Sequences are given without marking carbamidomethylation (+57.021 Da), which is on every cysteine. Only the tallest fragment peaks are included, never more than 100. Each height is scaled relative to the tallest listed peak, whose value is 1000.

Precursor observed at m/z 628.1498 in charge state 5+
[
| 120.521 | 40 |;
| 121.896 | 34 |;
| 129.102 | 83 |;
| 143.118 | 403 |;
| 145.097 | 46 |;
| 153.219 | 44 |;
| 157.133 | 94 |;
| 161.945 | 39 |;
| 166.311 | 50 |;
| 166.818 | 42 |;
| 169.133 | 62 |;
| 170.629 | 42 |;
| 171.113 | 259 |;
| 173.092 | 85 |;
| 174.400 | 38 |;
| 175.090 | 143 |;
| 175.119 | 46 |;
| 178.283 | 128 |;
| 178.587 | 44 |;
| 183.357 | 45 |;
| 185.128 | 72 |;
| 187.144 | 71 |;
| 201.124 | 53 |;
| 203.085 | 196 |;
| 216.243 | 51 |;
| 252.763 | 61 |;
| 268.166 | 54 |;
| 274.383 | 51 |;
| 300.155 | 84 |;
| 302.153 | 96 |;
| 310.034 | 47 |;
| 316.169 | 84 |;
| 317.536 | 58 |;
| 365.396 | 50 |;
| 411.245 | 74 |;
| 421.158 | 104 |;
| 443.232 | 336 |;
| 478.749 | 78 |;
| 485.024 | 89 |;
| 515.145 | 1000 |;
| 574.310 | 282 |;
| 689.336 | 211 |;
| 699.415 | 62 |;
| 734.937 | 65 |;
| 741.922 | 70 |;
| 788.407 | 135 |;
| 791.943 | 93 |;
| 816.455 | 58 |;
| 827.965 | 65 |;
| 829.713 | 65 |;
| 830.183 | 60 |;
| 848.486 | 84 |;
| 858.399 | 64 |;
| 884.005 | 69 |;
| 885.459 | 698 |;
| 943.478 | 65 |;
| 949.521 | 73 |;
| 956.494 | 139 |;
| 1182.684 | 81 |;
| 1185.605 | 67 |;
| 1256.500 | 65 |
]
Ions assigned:
  175.119 y1
  411.245 y3
  574.310 y4
  689.336 y5
  788.407 y6
  885.459 y7
  443.232 y7²⁺
  956.494 y8
  478.749 y8²⁺
  171.113 b2
  302.153 b3
  143.118 a2
  268.166 int APV
  300.155 int AID
  316.169 int MAL
Ranked matches: {"AVMALTALASDRIDKLVAIDIAPVDYHVR": "probable, 90%"}
Modifications: none
Theoretical neutral mass: 3135.7114 Da
Cleavages seen: 9 of 28
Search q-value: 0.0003
Protein match: Esterase YbfF (ybfF, P75736)

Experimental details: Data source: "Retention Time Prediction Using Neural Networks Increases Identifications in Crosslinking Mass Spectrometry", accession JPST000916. Biological source: Escherichia coli. Recorded for this sample: material: Fanconi anaemia monoubiquitin ligase complex; extract: SCX fractionation; fraction: SCX 25 to 28. Digestion: trypsin. Instrument: Q Exactive.